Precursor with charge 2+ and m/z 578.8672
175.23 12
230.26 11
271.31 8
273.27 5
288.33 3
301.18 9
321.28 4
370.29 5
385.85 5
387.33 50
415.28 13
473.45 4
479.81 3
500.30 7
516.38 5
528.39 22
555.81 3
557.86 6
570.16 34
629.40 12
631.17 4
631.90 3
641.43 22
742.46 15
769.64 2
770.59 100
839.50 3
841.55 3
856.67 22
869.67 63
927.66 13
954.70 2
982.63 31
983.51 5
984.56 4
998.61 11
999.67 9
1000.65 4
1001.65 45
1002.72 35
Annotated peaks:
175.23,y1
288.33,y2
516.38,y4
629.40,y5
742.46,y6
856.67,y7
301.18,b1
415.28,b2
528.39,b3
641.43,b4
770.59,b5
869.67,b6
982.63,b7
271.31,y2-NH3
370.29,y3-NH3
839.50,y7-NH3
273.27,a1
500.30,a3
841.55,a6
954.70,a7
387.33,y3 or a2
570.16,precursor-H2O 2+
983.51,b7 isotope
Possible peptides: {"(tmt)-ANILEVIR": "65%", "(tmt)-ANLLEVIR": "35%"}
The I/L forms fit the peaks equally well.

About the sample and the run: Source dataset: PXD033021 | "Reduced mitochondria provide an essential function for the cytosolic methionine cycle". Sample organism: Paratrimastix pyriformis. Sample conditions: material: cells; tmt channels: differential centrifugation subcellular fractions (LOPIT). Cleaved with trypsin. Mass spectrometer: Orbitrap Fusion. Fragmentation method: CID. Expect fragment mass errors of up to 0.5 m/z.